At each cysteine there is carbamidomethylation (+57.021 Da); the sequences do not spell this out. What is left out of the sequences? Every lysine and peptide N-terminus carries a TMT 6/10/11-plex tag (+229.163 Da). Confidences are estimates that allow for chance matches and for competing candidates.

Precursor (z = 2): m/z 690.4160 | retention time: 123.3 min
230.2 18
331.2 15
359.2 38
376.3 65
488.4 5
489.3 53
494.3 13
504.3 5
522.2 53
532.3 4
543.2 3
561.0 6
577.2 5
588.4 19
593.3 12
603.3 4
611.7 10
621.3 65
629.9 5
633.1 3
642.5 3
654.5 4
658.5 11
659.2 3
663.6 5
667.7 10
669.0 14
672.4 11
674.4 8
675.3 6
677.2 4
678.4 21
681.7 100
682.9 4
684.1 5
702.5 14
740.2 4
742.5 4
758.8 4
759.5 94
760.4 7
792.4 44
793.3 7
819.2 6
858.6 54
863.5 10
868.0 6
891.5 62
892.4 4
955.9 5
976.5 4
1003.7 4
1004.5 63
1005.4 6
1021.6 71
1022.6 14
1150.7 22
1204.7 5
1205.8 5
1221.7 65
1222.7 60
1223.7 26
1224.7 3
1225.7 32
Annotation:
a1+	331.2
b1+	359.2
y1+	376.3
y2+	489.3
a2+	494.3
b2-H2O+	504.3
b2+	522.2
y3+	588.4
a3+	593.3
b3-H2O+	603.3
b3+	621.3
b4+	678.4
precursor-H2O++	681.7
y4+	702.5
y5-NH3+	742.5
y5+	759.5
y5+ 13C	760.4
b5+	792.4
b5+ 13C	793.3
y6+	858.6
a6+	863.5
b6+	891.5
b6+ 13C	892.4
a7+	976.5
y7-H2O+	1003.7
b7+	1004.5
b7+ 13C	1005.4
y7+	1021.6
y7+ 13C	1022.6
Possible peptides:
1) EYVGNVIK, probability 99%
Modified residues: only the fixed ones
Precursor mass error: -3.7 ppm
Explained intensity: 70%
From protein: RNA helicase (Rig1, A0A8I6GKW7)
Location: 717-724
Observed mass: 1378.817 Da
Termini: one end was not made by the enzyme
Stretches of unproven order: none

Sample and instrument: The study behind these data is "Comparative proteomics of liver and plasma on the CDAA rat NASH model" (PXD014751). The biological material was derived from Rattus norvegicus. Sample details: strain: Han Wistar (RjHan:WI); time: 12 weeks on diet; diet: CDAA and CSAA animals mixed in one TMT plex. Peptides were produced with trypsin as the protease. Peptides were fragmented with CID and the spectra were recorded on Orbitrap Fusion Lumos. Fragments were measured at unit resolution, so match them within 0.5 m/z.